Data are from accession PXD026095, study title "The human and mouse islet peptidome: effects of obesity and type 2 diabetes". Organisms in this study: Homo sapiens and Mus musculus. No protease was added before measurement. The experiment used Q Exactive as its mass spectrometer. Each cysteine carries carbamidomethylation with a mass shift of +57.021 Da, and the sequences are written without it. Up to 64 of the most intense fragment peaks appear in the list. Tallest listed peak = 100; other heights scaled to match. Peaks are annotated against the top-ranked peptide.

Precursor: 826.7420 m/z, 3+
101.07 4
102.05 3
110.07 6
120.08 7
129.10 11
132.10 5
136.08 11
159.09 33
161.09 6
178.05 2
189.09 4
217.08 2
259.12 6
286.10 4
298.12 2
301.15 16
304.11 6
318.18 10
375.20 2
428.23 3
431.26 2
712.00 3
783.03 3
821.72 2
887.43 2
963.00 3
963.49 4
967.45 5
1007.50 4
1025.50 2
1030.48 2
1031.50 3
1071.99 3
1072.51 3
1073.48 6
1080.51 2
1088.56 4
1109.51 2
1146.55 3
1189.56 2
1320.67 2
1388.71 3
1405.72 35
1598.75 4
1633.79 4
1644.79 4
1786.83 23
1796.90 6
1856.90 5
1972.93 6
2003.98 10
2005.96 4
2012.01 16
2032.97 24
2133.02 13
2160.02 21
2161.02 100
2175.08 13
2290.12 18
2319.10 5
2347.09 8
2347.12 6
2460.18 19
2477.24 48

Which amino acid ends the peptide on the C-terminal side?
L/I (leucine or isoleucine).

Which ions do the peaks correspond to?
132.10,y1 +L
318.18,y2 +W
1405.72,y11
1796.90,y14 +YLD
963.00,y15++ +K
2012.01,y16 +S
2175.08,y17 +Y
2290.12,y18 +D
189.09,b2 +TS
304.11,b3 +D
1073.48,b9
1786.83,b15
967.45,b16++ +F
2032.97,b17 +V
2161.02,b18 +Q
2347.12,b19 +W
428.23,y3-H2O
1388.71,y11-NH3
286.10,b3-H2O
1072.51,b18-NH3++
161.09,a2
2133.02,a18
2319.10,a19
375.20,internal-FVQ
101.07,immonium Q
120.08,immonium F
136.08,immonium Y
159.09,immonium W

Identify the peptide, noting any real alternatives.
TSDYSKYLDSRRAQDFVQWL (99%)

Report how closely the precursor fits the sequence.
The expected m/z is 826.7398, making the error +2.7 ppm.

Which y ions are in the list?
y1, y2, y11, y14, y15, y16, y17 and y18.

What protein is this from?
Pro-glucagon (GCG, P01275, Homo sapiens), residues 59 to 78; the same sequence is also encoded elsewhere (other genes: 1).